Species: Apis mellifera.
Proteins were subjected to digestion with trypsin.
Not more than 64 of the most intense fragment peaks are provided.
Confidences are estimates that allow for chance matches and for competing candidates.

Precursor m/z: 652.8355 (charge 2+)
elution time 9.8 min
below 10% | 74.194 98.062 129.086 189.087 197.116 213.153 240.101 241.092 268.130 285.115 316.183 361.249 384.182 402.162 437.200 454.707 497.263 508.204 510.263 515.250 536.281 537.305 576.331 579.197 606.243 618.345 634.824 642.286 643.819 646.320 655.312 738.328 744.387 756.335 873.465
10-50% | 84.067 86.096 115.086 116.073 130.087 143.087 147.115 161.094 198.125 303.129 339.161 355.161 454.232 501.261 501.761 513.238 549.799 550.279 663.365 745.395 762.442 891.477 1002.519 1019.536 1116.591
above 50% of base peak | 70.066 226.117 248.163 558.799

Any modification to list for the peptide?
No modifications to list.

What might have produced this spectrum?
STPQEVSNTITK
Reliability: 0.99
Competing matches: none close

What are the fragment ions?
m/z 70.07: immonium P
m/z 558.80: y10²⁺
m/z 226.12: PQ internal
m/z 248.16: y2
m/z 550.28: y10-NH3²⁺
m/z 891.48: y8
m/z 86.10: immonium L/I
m/z 663.37: y6
m/z 198.13: PQ-CO internal
m/z 762.44: y7
m/z 355.16: PQE internal
m/z 147.12: y1
m/z 1002.52: y9-NH3
m/z 1019.54: y9
m/z 454.23: PQEV internal
m/z 303.13: SNT internal
m/z 130.09: y1-NH3
m/z 549.80: y10-H2O²⁺
m/z 745.40: y7-NH3
m/z 501.76: y9-NH3²⁺
m/z 1116.59: y10
m/z 501.26: y9-H2O²⁺
m/z 161.09: a2
m/z 285.12: SNT-H2O internal
m/z 642.29: b6
m/z 873.47: y8-H2O
m/z 268.13: b3-H2O
m/z 510.26: y9²⁺
m/z 576.33: y5
m/z 646.32: y6-NH3
m/z 189.09: b2
m/z 361.25: y3
m/z 655.31: PQEVSN internal
m/z 643.82: p-H2O²⁺
m/z 316.18: TIT internal

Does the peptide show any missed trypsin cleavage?
No missed sites.